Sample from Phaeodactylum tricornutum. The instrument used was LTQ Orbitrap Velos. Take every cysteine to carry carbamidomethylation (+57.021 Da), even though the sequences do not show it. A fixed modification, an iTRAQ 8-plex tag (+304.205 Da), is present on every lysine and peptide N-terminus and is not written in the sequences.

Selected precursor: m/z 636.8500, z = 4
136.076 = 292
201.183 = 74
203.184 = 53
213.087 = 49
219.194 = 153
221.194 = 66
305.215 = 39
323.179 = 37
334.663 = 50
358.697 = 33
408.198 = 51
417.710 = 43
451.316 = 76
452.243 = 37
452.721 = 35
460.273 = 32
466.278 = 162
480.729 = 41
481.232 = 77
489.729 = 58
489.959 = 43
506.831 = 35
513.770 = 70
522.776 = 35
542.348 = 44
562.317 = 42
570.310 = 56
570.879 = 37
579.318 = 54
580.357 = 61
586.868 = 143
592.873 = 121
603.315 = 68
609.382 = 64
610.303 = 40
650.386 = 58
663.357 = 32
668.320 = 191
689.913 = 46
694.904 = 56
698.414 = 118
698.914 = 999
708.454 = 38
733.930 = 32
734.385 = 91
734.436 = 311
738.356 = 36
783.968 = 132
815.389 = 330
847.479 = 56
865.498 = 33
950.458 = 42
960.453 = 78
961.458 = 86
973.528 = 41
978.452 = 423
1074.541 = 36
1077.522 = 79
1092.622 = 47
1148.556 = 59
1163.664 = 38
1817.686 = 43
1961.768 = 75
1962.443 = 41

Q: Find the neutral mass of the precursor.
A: 2543.371 Da. Working: subtract the proton mass 1.00728 from the m/z, then multiply by 4.

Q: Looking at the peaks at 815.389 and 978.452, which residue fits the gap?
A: The gap amounts to 163.063; the matching residue is tyrosine (Y) at residue mass 163.063.

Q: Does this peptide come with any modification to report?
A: Yes. On the peptide: oxidation on M1.

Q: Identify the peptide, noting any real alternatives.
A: M(+15.99)TDFYVAPDTAKEK (0.99)

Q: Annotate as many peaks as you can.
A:
451.316,y1
580.357,y2
506.831,y3++
542.348,y4++
592.873,y5++
650.386,y6++
698.914,y7++
466.278,y7+++
734.436,y8++
489.959,y8+++
783.968,y9++
865.498,y10++
452.243,b1
668.320,b3
815.389,b4
978.452,b5
1077.522,b6
1148.556,b7
689.913,y7-H2O++
950.458,a5
213.087,int PD
136.076,immonium Y
305.215,intact tag

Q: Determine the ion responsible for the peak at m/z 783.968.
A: m/z 783.968 is identified as y9++, representing the last 9 residues (VAPDTAKEK), charge 2+.

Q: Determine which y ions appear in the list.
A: y1, y2, y3, y4, y5, y6, y7, y8, y9 and y10.